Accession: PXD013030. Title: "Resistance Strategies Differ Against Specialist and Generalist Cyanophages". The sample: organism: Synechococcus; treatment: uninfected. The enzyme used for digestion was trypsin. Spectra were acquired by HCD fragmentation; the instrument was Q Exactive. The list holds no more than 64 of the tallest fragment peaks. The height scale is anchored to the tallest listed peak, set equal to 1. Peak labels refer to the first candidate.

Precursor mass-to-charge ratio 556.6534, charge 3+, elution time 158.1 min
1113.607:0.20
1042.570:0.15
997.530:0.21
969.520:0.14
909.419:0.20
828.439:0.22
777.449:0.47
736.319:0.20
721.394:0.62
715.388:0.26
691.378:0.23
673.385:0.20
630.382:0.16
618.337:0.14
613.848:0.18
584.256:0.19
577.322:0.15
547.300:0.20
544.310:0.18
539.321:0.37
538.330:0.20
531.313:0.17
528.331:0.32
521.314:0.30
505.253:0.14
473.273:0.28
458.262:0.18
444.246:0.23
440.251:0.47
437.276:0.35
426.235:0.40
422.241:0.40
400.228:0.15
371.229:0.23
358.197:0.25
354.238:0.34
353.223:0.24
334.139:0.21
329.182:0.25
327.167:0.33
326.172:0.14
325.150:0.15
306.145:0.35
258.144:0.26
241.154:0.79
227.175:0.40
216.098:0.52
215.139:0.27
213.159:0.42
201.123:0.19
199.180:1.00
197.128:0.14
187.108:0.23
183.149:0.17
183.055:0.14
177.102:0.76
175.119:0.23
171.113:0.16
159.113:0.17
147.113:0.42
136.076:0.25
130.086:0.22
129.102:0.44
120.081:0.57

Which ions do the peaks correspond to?
120.081 [Imm-F], 129.102 [y1-H2O], 130.086 [y1-NH3], 147.113 [y1], 199.180 [a2], 227.175 [b2], 258.144 [y2-NH3], 327.167 [int. PTQ], 329.182 [int. LSQ], 473.273 [y4], 544.310 [y5], 613.848 [y11++], 691.378 [y6], 721.394 [y13++], 828.439 [y7], 1042.570 [y9], 1113.607 [y10]

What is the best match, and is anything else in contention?
LLSQIATLHFAPTQK [confident, 99%]